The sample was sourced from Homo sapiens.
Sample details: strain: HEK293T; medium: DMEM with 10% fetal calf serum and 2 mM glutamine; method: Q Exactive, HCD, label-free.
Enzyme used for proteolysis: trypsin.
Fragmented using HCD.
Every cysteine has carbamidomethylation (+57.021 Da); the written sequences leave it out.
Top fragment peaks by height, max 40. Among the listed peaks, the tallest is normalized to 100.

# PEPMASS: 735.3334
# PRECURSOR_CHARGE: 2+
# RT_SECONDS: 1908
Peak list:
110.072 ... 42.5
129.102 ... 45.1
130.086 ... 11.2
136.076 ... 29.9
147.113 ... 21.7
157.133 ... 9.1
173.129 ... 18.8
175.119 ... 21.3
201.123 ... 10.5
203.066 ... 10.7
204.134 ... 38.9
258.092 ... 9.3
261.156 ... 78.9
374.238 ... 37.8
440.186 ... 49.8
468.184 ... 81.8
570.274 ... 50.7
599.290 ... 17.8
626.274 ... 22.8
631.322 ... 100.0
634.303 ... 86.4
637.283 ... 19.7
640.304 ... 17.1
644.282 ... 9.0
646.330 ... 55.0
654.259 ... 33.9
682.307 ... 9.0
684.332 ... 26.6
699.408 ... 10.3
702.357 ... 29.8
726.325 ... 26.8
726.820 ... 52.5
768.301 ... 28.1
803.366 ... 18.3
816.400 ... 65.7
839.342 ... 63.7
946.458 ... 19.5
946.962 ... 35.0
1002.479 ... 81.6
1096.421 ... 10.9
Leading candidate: SDAGHWNAPCLGGK
Probability: 99%
Other contenders: none
Precursor error: +0.3 ppm | Share of listed intensity explained: 75% | Protein match: Trinucleotide repeat-containing gene 6C protein (TNRC6C, Q9HCJ0) | Protein positions: 1874-1887 | Taxon: Homo sapiens | Measured neutral mass: 1468.652 Da
Fragment annotation:
  110.07 imm H
  129.10 y1-H2O
  130.09 y1-NH3
  147.11 y1
  203.07 b2
  204.13 y2
  258.09 internal-PC
  261.16 y3
  374.24 y4
  440.19 a5
  468.18 b5
  570.27 y10++
  631.32 y6
  634.30 y12++
  654.26 b6
  702.36 y7
  726.33 precursor-H2O++
  726.82 precursor-NH3++
  768.30 b7
  816.40 y8
  839.34 b8
  1002.48 y9
  1096.42 b10